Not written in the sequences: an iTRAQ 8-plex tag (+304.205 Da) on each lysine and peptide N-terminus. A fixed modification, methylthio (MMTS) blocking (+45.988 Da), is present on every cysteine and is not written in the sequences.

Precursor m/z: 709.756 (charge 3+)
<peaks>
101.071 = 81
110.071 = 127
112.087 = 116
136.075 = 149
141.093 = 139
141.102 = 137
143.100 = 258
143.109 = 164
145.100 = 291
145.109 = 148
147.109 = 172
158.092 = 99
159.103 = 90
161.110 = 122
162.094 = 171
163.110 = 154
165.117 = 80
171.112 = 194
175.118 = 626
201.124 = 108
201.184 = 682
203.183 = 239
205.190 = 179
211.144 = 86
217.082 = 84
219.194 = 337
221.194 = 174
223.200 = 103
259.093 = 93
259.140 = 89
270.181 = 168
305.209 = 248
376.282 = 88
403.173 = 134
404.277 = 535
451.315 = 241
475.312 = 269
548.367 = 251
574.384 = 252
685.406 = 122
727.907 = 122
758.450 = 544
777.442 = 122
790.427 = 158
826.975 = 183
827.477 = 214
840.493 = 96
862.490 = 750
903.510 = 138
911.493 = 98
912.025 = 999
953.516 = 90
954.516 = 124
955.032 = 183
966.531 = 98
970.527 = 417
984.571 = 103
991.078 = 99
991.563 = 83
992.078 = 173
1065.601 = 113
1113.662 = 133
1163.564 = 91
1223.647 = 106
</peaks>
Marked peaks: {"y1 +R": 175.118, "y7": 758.450, "y9 +PD": 970.527, "y13++": 727.907, "y14++ +V": 777.442, "y15++ +V": 826.975, "y16++ +A": 862.490, "b1 +V": 404.277, "b2 +A": 475.312, "b3 +V": 574.384, "b10++": 685.406, "y1-NH3": 158.092, "y2-NH3": 259.140, "y11-NH3": 1223.647, "a1": 376.282, "int. AVV": 270.181, "immonium R-NH3": 112.087, "tag ion": 305.209, "y15++ iso1": 827.477}
Top hit: VAVVTINRPDALNALTR (90%)
Modified residues: only the fixed ones; Calculated monoisotopic mass: 2126.2478 Da; Backbone bonds with an ion: 7 of 16; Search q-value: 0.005; Precursor neutral mass: 2126.246 Da

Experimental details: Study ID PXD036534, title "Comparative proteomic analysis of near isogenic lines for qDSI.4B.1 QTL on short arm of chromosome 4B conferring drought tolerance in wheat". Species of origin: Triticum aestivum. Sample details: strain: near-isogenic line pair qDSI.4B.1-8; material: flag leaf; time: 7 days after anthesis; fraction: 8. enzyme=trypsin. Acquisition was done on Q Exactive HF.